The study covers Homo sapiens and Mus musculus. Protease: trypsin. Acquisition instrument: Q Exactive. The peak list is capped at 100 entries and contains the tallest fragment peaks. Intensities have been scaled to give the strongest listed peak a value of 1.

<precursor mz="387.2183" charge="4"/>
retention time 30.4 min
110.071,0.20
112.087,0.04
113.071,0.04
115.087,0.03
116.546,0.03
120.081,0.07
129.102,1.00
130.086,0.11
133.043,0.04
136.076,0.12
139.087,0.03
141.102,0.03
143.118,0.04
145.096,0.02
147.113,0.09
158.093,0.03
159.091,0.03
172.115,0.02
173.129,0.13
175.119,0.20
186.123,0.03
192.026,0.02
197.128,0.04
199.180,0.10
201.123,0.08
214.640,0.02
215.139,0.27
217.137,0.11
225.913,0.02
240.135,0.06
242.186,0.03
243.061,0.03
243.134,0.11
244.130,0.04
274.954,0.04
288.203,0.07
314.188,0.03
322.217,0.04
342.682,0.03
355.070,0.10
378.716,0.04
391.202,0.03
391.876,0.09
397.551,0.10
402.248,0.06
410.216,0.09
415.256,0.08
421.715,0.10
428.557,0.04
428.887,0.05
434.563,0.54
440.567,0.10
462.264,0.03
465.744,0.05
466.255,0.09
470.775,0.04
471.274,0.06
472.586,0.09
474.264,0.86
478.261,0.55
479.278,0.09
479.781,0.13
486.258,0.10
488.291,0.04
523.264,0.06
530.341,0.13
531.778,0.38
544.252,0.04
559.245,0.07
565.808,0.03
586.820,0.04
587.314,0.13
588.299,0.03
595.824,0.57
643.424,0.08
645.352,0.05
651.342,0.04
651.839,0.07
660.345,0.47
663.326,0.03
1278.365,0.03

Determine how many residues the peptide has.
Residue count: 12.

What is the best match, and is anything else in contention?
ILEKDKRTQQMR
Reliability: confident
Other candidates: nothing close

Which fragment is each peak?
175.119: y1+, 663.326: y5+, 410.216: y6++, 474.264: y7++, 531.778: y8++, 595.824: y9++, 397.551: y9+++, 660.345: y10++, 440.567: y10+++, 478.261: y11+++, 158.093: y1-NH3+, 523.264: y8-NH3++, 586.820: y9-H2O++, 587.314: y9-NH3++, 651.342: y10-H2O++, 651.839: y10-NH3++, 199.180: a2+, 215.139: internal LE-CO, 243.134: internal LE, 244.130: internal KD, 486.258: internal LEKD, 112.087: R-NH3 immonium

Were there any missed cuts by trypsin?
Number missed: 3, directly after K4, K6 and R7.

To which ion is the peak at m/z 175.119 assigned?
The peak at m/z 175.119 is y1+: the last residue (R), charge 1+.